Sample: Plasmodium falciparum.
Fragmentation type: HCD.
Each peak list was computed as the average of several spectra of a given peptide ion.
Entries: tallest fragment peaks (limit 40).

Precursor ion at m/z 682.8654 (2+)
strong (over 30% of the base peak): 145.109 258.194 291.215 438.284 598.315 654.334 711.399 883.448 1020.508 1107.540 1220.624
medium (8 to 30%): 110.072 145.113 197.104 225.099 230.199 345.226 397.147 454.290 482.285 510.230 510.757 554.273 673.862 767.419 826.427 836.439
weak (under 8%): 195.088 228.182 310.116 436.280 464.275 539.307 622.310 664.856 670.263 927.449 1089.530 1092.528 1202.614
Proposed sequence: [iTRAQ4plex]-LSHGDIC[Carbamidomethyl]FK[iTRAQ4plex], probability 99%
Modified residues: an iTRAQ 4-plex tag on the N-terminus, carbamidomethylation on C7 and an iTRAQ 4-plex tag on K9; Monoisotopic mass: 1363.7162 Da; Share of listed intensity explained: 86%; Backbone bonds with an ion: 8 of 8; Residues the ladder does not order: none
Peak annotations: 110.072 immonium H, 145.109 tag ion, 195.088 int. HG, 197.104 int. SH-CO, 225.099 int. SH, 230.199 a1, 258.194 b1, 291.215 y1, 310.116 int. HGD, 345.226 b2, 397.147 int. SHGD, 438.284 y2, 454.290 a3, 464.275 b3-H2O, 482.285 b3, 510.757 y7²⁺, 539.307 b4, 554.273 y8²⁺, 598.315 y3, 654.334 b5, 673.862 precursor-H2O²⁺, 711.399 y4, 767.419 b6, 826.427 y5, 883.448 y6, 927.449 b7, 1020.508 y7, 1089.530 y8-H2O, 1107.540 y8